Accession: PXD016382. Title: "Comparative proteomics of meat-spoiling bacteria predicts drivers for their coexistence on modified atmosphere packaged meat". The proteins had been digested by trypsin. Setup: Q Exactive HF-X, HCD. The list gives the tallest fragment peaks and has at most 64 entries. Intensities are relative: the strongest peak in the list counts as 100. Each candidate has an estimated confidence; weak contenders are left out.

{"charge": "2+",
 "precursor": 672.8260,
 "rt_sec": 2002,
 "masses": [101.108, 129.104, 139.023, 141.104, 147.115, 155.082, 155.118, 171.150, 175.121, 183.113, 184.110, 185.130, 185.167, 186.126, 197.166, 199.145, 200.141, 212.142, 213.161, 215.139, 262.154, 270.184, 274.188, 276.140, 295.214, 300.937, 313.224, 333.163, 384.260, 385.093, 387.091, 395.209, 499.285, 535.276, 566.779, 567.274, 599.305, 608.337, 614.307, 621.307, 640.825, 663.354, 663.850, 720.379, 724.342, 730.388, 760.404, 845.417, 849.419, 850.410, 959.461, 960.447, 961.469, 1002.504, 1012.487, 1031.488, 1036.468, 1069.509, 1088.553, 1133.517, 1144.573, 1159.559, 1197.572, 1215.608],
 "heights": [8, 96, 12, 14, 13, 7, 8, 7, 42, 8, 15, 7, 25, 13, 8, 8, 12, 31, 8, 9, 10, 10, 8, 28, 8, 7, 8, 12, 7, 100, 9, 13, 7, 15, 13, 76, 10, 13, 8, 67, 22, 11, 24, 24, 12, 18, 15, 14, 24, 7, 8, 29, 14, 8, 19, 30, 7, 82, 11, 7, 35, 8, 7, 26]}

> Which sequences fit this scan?
M(+15.99)KGYEVPEYGR (almost certain)

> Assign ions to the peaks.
{"Imm-K": 101.11, "y1+": 175.12, "b2-CH4SO+": 212.14, "b2+": 276.14, "b3+": 333.16, "y3+": 395.21, "y10++": 599.31, "y5+": 621.31, "precursor-CH4SO++": 640.83, "y6+": 720.38, "b6+": 724.34, "y7+": 849.42, "y8+": 1012.49, "y9+": 1069.51}